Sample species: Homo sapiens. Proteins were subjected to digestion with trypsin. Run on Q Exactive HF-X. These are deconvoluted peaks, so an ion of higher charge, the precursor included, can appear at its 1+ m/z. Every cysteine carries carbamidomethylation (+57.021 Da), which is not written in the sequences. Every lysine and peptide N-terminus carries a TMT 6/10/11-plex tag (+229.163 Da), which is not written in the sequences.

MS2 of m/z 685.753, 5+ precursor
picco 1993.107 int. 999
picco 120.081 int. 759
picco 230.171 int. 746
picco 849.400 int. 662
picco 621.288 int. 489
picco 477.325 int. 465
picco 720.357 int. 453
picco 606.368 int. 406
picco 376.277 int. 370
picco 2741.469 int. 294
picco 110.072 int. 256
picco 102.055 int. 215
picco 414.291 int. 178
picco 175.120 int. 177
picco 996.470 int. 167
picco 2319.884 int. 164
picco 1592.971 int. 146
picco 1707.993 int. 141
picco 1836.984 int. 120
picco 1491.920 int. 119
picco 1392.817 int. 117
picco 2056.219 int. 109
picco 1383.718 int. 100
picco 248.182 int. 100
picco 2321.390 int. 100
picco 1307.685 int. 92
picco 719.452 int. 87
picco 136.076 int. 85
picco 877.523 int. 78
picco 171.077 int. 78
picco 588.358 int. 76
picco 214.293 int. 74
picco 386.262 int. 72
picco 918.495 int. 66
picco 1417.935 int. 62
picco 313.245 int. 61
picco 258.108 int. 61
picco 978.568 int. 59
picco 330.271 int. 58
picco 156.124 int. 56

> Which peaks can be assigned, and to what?
ion	m/z
y1 +K	376.277
y2 +T	477.325
y3 +E	606.368
y4 +L	719.452
y6 +GT	877.523
y7 +T	978.568
y10 +GKV	1491.920
y11 +T	1592.971
y12 +D	1707.993
b4	621.288
b5 +V	720.357
b6 +E	849.400
b7 +F	996.470
y3-H2O	588.358
y15-NH3	1993.107
imm. E	102.055
imm. F	120.081
whole tag	230.171

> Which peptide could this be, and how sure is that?
SCSGVEFSTSGSSNTDTGKVTGTLETK
Probability correct: 0.99
Also possible: n/a